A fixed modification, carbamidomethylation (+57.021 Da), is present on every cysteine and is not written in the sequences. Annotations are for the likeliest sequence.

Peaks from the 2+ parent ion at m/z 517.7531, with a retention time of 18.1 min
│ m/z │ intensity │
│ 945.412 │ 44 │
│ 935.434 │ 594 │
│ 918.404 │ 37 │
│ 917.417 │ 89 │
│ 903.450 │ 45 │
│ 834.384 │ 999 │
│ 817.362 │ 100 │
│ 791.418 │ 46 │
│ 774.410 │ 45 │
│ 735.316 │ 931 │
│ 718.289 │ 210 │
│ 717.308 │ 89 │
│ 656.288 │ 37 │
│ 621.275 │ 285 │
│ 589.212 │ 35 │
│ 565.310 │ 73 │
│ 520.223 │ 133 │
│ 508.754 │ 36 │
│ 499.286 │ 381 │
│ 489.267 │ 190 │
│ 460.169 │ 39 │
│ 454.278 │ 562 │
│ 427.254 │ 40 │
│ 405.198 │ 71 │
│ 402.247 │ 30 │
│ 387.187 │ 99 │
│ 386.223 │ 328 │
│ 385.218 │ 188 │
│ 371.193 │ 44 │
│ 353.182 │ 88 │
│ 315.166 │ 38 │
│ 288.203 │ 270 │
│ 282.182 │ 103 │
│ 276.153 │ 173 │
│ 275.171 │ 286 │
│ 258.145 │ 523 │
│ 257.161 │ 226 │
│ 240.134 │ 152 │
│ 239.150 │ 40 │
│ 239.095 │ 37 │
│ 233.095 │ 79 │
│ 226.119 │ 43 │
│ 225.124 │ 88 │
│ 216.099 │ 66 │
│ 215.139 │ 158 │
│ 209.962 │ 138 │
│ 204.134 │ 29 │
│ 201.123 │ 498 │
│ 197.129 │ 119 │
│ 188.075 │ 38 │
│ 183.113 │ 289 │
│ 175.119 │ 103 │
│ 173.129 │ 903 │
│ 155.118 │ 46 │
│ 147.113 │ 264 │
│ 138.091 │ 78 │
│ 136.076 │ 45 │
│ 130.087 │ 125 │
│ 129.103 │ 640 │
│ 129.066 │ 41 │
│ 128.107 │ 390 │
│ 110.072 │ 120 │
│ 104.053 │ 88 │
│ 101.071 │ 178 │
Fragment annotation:
  147.113 y1
  276.153 y2
  405.198 y3
  520.223 y4
  621.275 y5
  735.316 y6
  834.384 y7
  935.434 y8
  201.123 b2
  129.103 y1-H2O
  130.087 y1-NH3
  258.145 y2-H2O
  387.187 y3-H2O
  717.308 y6-H2O
  718.289 y6-NH3
  817.362 y7-NH3
  917.417 y8-H2O
  918.404 y8-NH3
  183.113 b2-H2O
  282.182 b3-H2O
  173.129 a2
  508.754 precursor-H2O²⁺
  216.099 NT internal
  315.166 TVN internal
  460.169 NTDE internal
Call: VTVNTDEEK - 0.99
Mods: none | Calculated mass: 1033.4928 Da | Matched intensity: 60% | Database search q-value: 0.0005 | Source protein: Membrane protein (CD630_10850, Q18AT7) | Taxon: Clostridioides difficile

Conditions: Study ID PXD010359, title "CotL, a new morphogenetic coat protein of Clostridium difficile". The sample originates from Clostridioides difficile 630. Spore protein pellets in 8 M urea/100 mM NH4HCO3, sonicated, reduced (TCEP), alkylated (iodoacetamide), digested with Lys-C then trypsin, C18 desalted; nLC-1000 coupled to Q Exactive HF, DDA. The digesting enzyme was trypsin. Instrument used: Q Exactive HF. Fragmentation used: HCD.